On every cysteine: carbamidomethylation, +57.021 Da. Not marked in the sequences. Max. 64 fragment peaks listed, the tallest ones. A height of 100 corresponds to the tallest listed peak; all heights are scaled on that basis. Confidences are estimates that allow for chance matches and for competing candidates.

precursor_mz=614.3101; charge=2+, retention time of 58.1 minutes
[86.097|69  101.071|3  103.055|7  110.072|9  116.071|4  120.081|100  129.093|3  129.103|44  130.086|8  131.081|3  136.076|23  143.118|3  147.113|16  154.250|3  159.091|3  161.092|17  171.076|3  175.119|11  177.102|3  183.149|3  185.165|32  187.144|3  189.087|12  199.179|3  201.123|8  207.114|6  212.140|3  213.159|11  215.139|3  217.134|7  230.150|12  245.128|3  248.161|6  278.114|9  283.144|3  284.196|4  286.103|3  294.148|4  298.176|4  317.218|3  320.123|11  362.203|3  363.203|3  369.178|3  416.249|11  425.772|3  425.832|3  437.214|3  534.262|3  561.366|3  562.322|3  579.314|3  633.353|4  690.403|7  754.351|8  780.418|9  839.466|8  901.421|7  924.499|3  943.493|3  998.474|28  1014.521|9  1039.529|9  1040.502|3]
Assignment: TSDSFESLLTK - 0.99
Elemental formula: C53H86N12O21 | Precursor error: +2.1 ppm | Backbone bonds with an ion: 6 of 10 | Protein: Cysteine protease (Atg4a, Q9VPW2) | Protein positions: 321-331 | Neutral mass: 1226.606 Da | Residues whose order the peaks leave open: T1-S2, S4-F5, S7-L9
Annotation:
[86.097|69 [imm. L/I]  101.071|3 [n/a]  103.055|7 [n/a]  110.072|9 [n/a]  116.071|4 [n/a]  120.081|100 [imm. F]  129.093|3 [n/a]  129.103|44 [y1-H2O]  130.086|8 [y1-NH3]  131.081|3 [n/a]  136.076|23 [n/a]  143.118|3 [n/a]  147.113|16 [y1]  154.250|3 [n/a]  159.091|3 [n/a]  161.092|17 [a2]  171.076|3 [b2-H2O]  175.119|11 [n/a]  177.102|3 [n/a]  183.149|3 [n/a]  185.165|32 [n/a]  187.144|3 [LT-CO internal]  189.087|12 [b2]  199.179|3 [n/a]  201.123|8 [SL internal]  207.114|6 [n/a]  212.140|3 [n/a]  213.159|11 [n/a]  215.139|3 [LT internal]  217.134|7 [n/a]  230.150|12 [y2-H2O]  245.128|3 [n/a]  248.161|6 [y2]  278.114|9 [n/a]  283.144|3 [n/a]  284.196|4 [n/a]  286.103|3 [b3-H2O]  294.148|4 [n/a]  298.176|4 [n/a]  317.218|3 [n/a]  320.123|11 [n/a]  362.203|3 [n/a]  363.203|3 [n/a]  369.178|3 [n/a]  416.249|11 [n/a]  425.772|3 [n/a]  425.832|3 [n/a]  437.214|3 [n/a]  534.262|3 [n/a]  561.366|3 [y5]  562.322|3 [n/a]  579.314|3 [n/a]  633.353|4 [n/a]  690.403|7 [y6]  754.351|8 [n/a]  780.418|9 [n/a]  839.466|8 [n/a]  901.421|7 [n/a]  924.499|3 [y8]  943.493|3 [n/a]  998.474|28 [n/a]  1014.521|9 [n/a]  1039.529|9 [y9]  1040.502|3 [n/a]]

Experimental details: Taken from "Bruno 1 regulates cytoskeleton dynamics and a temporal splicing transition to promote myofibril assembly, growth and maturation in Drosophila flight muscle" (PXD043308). Sample species: Drosophila melanogaster. Digestion of the proteins employed trypsin. Instrument: Q Exactive HF, HCD.